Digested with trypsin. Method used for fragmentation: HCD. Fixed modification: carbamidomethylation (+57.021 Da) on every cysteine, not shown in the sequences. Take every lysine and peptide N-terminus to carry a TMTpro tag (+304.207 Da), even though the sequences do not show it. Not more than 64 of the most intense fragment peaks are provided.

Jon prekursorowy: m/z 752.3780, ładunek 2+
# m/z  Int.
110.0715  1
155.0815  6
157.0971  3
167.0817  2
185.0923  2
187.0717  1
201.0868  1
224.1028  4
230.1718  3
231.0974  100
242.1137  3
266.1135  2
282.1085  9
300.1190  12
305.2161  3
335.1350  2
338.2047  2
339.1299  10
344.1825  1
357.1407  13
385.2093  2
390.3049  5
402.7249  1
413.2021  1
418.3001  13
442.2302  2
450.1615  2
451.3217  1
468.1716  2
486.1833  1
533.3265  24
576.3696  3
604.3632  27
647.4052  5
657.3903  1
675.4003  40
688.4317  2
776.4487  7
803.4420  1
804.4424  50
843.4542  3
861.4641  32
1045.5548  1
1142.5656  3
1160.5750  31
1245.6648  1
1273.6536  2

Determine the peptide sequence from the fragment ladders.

The precursor, m/z 752.3780 with charge state 2+, has neutral mass 1502.741 Da.

b ions, from the N-terminus, starting at a proton (1.007):
b1 418.3001: +417.2928 = L/I with the terminal +304.21
b2 533.3265: +115.0264 = D
b3 604.3632: +71.0367 = A
b4 675.4003: +71.0371 = A
b5 804.4424: +129.0421 = E
b6 861.4641: +57.0217 = G
b8 1045.5548: +184.0907 = a gap that fits P + S (order open)
b9 1160.5750: +115.0202 = D
b10 1273.6536: +113.0786 = L/I
How far from the last b ion to MH+ minus water? 212.08 = a gap that fits D + P (order open)

Combined: LDAAEG[gap 184.0907]DL[gap 212.08]. These steps give only the mass of each gap. Any L could be I.

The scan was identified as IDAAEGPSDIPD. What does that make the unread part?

The gap of 184.0907 is PS, calculated 184.085.
The gap of 212.08 is PD, calculated 212.080.
Whole peptide: calculated 1502.743 Da, measured 1502.741.

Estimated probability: 99%
Ion assignments: 155.0815 int. GP, 157.0971 int. PS-CO, 167.0817 int. PS-H2O, 185.0923 int. PS, 187.0717 int. DA, 201.0868 int. AE, 224.1028 int. GPS-H2O, 231.0974 y2, 242.1137 int. GPS, 282.1085 int. PSD-H2O, 300.1190 int. PSD, 305.2161 whole tag, 344.1825 y3, 357.1407 int. GPSD, 390.3049 a1, 413.2021 int. PSDI, 418.3001 b1, 533.3265 b2, 576.3696 a3, 604.3632 b3, 647.4052 a4, 657.3903 b4-H2O, 675.4003 b4, 776.4487 a5, 804.4424 b5, 843.4542 b6-H2O, 861.4641 b6, 1045.5548 b8, 1142.5656 b9-H2O, 1160.5750 b9, 1245.6648 a10, 1273.6536 b10